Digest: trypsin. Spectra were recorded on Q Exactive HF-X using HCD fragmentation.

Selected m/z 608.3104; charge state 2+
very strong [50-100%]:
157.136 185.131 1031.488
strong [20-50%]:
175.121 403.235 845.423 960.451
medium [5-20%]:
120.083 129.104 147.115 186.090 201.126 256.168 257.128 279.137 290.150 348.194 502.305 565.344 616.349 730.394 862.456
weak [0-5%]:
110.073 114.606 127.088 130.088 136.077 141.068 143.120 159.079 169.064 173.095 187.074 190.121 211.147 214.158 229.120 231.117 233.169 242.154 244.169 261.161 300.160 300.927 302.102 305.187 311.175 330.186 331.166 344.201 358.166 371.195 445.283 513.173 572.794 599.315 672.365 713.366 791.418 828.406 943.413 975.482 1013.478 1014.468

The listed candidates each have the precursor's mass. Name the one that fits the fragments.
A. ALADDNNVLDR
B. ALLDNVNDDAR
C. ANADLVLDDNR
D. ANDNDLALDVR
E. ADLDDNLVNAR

A

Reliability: 99%
Fragment assignments: a2 at 157.14 | y9 at 1031.49 | b2 at 185.13 | y8 at 960.45 | y7 at 845.42 | y3 at 403.24 | y1 at 175.12 | y6 at 730.39 | y2 at 290.15 | y4 at 502.31 | y5 at 616.35 | b3 at 256.17 | LD-CO internal at 201.13 | AD internal at 187.07 | y9-NH3 at 1014.47 | LD internal at 229.12 | AD-CO internal at 159.08 | y9-H2O at 1013.48 | ADD internal at 302.10 | b4 at 371.20 | y10²⁺ at 572.79 | y6-NH3 at 713.37 | LAD internal at 300.16